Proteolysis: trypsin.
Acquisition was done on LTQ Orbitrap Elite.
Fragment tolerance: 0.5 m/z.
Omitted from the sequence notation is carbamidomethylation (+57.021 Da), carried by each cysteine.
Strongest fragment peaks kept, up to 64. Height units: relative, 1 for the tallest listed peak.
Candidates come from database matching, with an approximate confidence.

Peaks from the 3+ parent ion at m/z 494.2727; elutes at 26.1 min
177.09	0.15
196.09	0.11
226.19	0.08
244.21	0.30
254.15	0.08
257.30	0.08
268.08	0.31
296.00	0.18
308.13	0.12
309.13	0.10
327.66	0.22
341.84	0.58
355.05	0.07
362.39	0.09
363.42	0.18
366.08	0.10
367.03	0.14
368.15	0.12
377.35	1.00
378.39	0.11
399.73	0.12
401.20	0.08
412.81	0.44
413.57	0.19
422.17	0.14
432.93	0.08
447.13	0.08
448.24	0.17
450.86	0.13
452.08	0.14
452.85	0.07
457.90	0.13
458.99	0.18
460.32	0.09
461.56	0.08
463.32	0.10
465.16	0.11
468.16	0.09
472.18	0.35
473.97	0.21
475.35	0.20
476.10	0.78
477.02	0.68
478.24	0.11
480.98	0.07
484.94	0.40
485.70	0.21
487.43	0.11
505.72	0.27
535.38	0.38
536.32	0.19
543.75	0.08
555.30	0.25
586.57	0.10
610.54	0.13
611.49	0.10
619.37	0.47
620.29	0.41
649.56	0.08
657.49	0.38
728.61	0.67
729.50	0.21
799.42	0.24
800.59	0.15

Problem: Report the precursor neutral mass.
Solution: 1479.796 Da. Working: subtract the proton mass 1.00728 from the m/z, then multiply by 3.

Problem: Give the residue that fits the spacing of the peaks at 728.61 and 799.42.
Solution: Gap 70.81: alanine (A), residue mass 71.04.

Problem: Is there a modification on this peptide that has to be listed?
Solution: No modifications to list.

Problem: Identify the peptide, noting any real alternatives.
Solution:
#1 ALRGHFAAANVEPK | very strong

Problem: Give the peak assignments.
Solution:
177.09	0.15 unknown
196.09	0.11 unknown
226.19	0.08 y2-H2O
244.21	0.30 y2
254.15	0.08 unknown
257.30	0.08 unknown
268.08	0.31 b5++
296.00	0.18 unknown
308.13	0.12 unknown
309.13	0.10 unknown
327.66	0.22 unknown
341.84	0.58 b6++
355.05	0.07 unknown
362.39	0.09 unknown
363.42	0.18 unknown
366.08	0.10 unknown
367.03	0.14 unknown
368.15	0.12 unknown
377.35	1.00 b7++
378.39	0.11 unknown
399.73	0.12 unknown
401.20	0.08 unknown
412.81	0.44 b8++
413.57	0.19 unknown
422.17	0.14 unknown
432.93	0.08 unknown
447.13	0.08 unknown
448.24	0.17 b9++
450.86	0.13 unknown
452.08	0.14 unknown
452.85	0.07 unknown
457.90	0.13 unknown
458.99	0.18 unknown
460.32	0.09 unknown
461.56	0.08 unknown
463.32	0.10 unknown
465.16	0.11 unknown
468.16	0.09 unknown
472.18	0.35 y4
473.97	0.21 y9++
475.35	0.20 unknown
476.10	0.78 unknown
477.02	0.68 unknown
478.24	0.11 unknown
480.98	0.07 unknown
484.94	0.40 unknown
485.70	0.21 unknown
487.43	0.11 unknown
505.72	0.27 unknown
535.38	0.38 b5
536.32	0.19 unknown
543.75	0.08 unknown
555.30	0.25 unknown
586.57	0.10 unknown
610.54	0.13 unknown
611.49	0.10 unknown
619.37	0.47 b12++
620.29	0.41 unknown
649.56	0.08 unknown
657.49	0.38 y6
728.61	0.67 y7
729.50	0.21 y7 M+1
799.42	0.24 y8
800.59	0.15 y8 M+1

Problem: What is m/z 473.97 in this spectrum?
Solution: The identity of the m/z 473.97 peak is y9++: the last 9 residues (FAAANVEPK), charge 2+.

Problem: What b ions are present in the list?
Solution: b5, b6, b7, b8, b9 and b12.

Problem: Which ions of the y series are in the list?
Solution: y2, y4, y6, y7, y8 and y9.